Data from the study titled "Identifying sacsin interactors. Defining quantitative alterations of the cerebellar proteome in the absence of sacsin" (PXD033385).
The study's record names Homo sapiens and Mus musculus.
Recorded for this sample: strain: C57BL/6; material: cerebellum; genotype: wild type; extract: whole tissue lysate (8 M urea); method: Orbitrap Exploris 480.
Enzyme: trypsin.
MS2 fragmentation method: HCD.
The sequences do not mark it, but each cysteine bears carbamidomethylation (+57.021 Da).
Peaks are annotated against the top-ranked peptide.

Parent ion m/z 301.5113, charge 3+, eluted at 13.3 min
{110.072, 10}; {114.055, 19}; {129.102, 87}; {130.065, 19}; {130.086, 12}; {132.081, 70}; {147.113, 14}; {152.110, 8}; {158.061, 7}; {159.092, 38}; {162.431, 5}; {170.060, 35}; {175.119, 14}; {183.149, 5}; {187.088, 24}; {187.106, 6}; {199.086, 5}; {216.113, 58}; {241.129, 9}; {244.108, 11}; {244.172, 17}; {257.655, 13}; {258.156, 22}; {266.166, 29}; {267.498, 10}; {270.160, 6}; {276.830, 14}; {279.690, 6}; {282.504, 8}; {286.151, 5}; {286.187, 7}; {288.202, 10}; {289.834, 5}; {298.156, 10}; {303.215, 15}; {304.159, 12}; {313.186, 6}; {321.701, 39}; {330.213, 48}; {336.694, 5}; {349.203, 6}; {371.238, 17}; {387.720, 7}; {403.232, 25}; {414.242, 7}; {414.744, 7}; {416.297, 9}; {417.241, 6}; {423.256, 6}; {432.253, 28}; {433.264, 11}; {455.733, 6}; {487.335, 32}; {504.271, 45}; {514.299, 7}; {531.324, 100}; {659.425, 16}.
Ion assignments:
147.113	y1
303.215	y2
152.110	y2++
432.253	y3
531.324	y4
266.166	y4++
659.425	y5
330.213	y5++
423.256	y6++
282.504	y6+++
244.108	b2
129.102	y1-H2O
130.086	y1-NH3
286.187	y2-NH3
414.242	y3-H2O
514.299	y4-NH3
257.655	y4-NH3++
321.701	y5-NH3++
414.744	y6-NH3++
216.113	a2
258.156	internal ER-CO
286.151	internal ER
159.092	immonium W
Matches:
1. GWKVERK [99%]
Molecular formula: C41H67N13O10
Theoretical neutral mass: 901.5134 Da
Mass error: -1.5 ppm
Matched intensity: 54%
Cleavages seen: 6 of 6
Order not fixed by the main ion series: none